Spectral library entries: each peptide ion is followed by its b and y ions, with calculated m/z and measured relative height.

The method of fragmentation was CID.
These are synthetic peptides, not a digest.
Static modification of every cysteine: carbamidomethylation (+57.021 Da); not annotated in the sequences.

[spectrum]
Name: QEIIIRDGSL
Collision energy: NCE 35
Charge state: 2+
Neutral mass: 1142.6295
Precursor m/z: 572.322
mz,rel. int.,ion
219.134,0.03,y2
258.108,0.12,b2
274.145,0.01,y5²⁺
276.155,0.01,y3
371.193,0.16,b3
377.235,0.01,b6²⁺
387.229,0.07,y7²⁺
391.182,0.04,y4
434.748,0.01,b7²⁺
443.771,0.06,y8²⁺
463.259,0.01,b8²⁺
484.277,0.14,b4
506.775,0.39,b9²⁺
508.293,0.02,y9²⁺
547.283,0.96,y5
597.361,0.04,b5
660.367,1.00,y6
753.462,0.03,b6
773.452,0.44,y7
868.489,0.02,b7
886.536,0.25,y8
925.510,0.02,b8
1012.542,0.02,b9
1015.578,0.01,y9

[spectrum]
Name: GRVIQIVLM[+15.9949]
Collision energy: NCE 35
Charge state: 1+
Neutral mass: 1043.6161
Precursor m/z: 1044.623
mz,rel. int.,ion
313.198,0.02,b3
378.206,0.01,y3
426.282,0.03,b4
491.290,0.01,y4
554.341,0.06,b5
619.348,0.03,y5
667.425,0.06,b6
732.432,0.07,y6
766.493,0.12,b7
831.501,0.01,y7
879.577,1.00,b8
987.602,0.01,y8

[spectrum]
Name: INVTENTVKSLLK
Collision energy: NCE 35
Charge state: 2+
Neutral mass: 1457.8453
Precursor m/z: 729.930
mz,rel. int.,ion
228.134,0.22,b2
260.197,0.12,y2
327.203,0.13,b3
344.242,0.02,y6²⁺
373.281,0.05,y3
428.250,0.07,b4
451.787,0.03,y8²⁺
460.313,0.35,y4
500.277,0.02,b9²⁺
516.308,0.04,y9²⁺
543.793,0.03,b10²⁺
557.293,0.11,b5
566.832,0.35,y10²⁺
588.408,0.26,y5
600.335,0.03,b11²⁺
616.366,1.00,y11²⁺
671.336,0.07,b6
673.388,0.61,y12²⁺
687.476,0.18,y6
772.384,0.09,b7
788.524,0.20,y7
871.452,0.14,b8
902.567,0.58,y8
999.547,0.04,b9
1031.609,0.43,y9
1086.579,0.09,b10
1132.657,0.90,y10
1199.663,0.19,b11
1231.726,0.24,y11
1312.747,0.24,b12
1345.769,0.01,y12

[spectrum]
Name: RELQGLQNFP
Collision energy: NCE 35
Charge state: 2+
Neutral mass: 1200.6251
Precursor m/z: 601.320
mz,rel. int.,ion
263.139,0.03,y2
286.151,0.01,b2
292.661,0.01,b5²⁺
349.203,0.01,b6²⁺
377.182,0.03,y3
399.235,0.03,b3
413.233,0.03,b7²⁺
470.254,0.05,b8²⁺
505.241,0.07,y4
527.294,0.07,b4
543.788,1.00,b9²⁺
618.325,0.01,y5
675.346,0.02,y6
697.399,0.07,b6
803.405,0.02,y7
825.458,0.03,b7
916.489,0.01,y8
939.501,0.04,b8
1086.569,0.18,b9

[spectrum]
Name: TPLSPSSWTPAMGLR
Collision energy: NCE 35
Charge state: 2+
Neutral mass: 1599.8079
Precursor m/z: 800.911
mz,rel. int.,ion
288.203,0.02,y2
312.192,0.11,b3
345.224,0.02,y3
373.205,0.04,y7²⁺
399.224,0.22,b4
466.245,0.01,y8²⁺
476.265,0.03,y4
496.277,0.04,b5
547.302,0.06,y5
553.277,0.03,y10²⁺
583.309,0.06,b6
601.803,0.30,y11²⁺
644.355,0.37,y6
645.319,0.22,y12²⁺
670.341,0.13,b7
745.403,0.23,y7
750.387,0.18,y14²⁺
856.420,0.04,b8
931.482,0.17,y8
957.468,0.06,b9
1018.514,0.13,y9
1054.520,0.03,b10
1105.546,0.07,y10
1125.557,0.03,b11
1202.599,1.00,y11
1256.598,0.04,b12
1289.631,0.15,y12
1313.620,0.01,b13
1402.715,0.04,y13
1426.703,0.04,b14

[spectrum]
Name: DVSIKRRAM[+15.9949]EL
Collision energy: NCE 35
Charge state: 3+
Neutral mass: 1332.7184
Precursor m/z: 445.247
mz,rel. int.,ion
132.102,0.01,y1
215.103,0.05,b2
261.145,0.01,y2
272.160,0.01,b5²⁺
302.135,0.01,b3
318.163,0.01,y5²⁺
396.213,0.02,y6²⁺
408.180,0.06,y3
415.219,0.01,b4
460.261,0.02,y7²⁺
463.780,0.01,b8²⁺
479.217,0.01,y4
516.803,0.04,y8²⁺
537.298,0.01,b9²⁺
543.314,0.01,b5
560.319,1.00,y9²⁺
601.819,0.04,b10²⁺
609.853,0.01,y10²⁺
635.318,0.01,y5
791.419,0.01,y6

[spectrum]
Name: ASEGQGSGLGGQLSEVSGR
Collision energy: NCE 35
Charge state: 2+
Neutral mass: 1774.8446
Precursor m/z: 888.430
mz,rel. int.,ion
288.119,0.01,b3
319.172,0.17,y3
345.140,0.01,b4
418.241,0.16,y4
473.199,0.05,b5
495.254,0.01,y10²⁺
530.221,0.02,b6
547.283,0.16,y5
580.307,0.01,y12²⁺
617.253,0.03,b7
623.823,0.01,y13²⁺
634.315,0.45,y6
652.334,0.02,y14²⁺
674.274,0.01,b8
716.363,0.07,y15²⁺
744.874,0.23,y16²⁺
747.400,0.27,y7
787.358,0.12,b9
809.395,0.17,y17²⁺
844.380,0.07,b10
852.911,0.05,y18²⁺
875.458,0.08,y8
901.401,0.01,b11
932.480,0.31,y9
989.501,1.00,y10
1029.460,0.08,b12
1102.585,0.15,y11
1142.544,0.14,b13
1159.607,0.37,y12
1229.576,0.06,b14
1246.639,0.17,y13
1303.660,0.39,y14
1358.618,0.06,b15
1431.719,0.02,y15
1457.687,0.14,b16
1488.740,0.02,y16
1544.719,0.05,b17
1601.740,0.01,b18
1617.783,0.01,y17
1704.815,0.01,y18